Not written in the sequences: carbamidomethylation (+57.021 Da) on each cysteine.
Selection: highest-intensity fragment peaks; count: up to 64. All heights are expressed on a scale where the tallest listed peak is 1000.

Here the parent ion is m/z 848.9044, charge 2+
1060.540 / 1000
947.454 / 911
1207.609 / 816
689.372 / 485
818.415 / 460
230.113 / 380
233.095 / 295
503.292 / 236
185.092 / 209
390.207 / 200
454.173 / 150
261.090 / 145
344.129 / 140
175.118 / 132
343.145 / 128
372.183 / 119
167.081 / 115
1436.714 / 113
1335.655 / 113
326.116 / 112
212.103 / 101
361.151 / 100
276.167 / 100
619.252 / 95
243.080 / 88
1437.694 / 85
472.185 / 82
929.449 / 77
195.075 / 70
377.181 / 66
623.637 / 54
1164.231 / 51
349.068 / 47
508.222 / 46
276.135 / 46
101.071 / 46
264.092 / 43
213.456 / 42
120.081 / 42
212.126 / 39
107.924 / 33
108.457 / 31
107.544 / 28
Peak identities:
ion	m/z
y1 +R	175.118
y2 +T	276.167
y3 +N	390.207
y4 +L	503.292
y5 +W	689.372
y6 +E	818.415
y7 +E	947.454
y8 +L	1060.540
y9 +F	1207.609
y10 +Q	1335.655
y11 +T	1436.714
b2 +EM	261.090
y7-H2O	929.449
b2-H2O	243.080
b3-H2O	344.129
b4-H2O	472.185
b5-H2O	619.252
a2	233.095
internal TQ-H2O	212.103
internal TQ	230.113
internal QF	276.135
internal MTQ-H2O	343.145
internal MTQ	361.151
internal TQF	377.181
internal MTQF	508.222
imm. Q	101.071
imm. F	120.081
Call: EMTQFLEEWLNTR
Certainty: 99%
Next best: none found
Molecular formula: C75H113N19O24S
Monoisotopic mass: 1695.7927 Da
Intensity explained: 84%
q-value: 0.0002
Neutral mass: 1695.794 Da
Residues the ladder does not order: E1-M2

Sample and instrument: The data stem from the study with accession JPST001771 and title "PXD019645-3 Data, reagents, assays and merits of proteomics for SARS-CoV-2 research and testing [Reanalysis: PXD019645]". Protein digestion was performed with trypsin. Spectra were acquired on Orbitrap Fusion Lumos.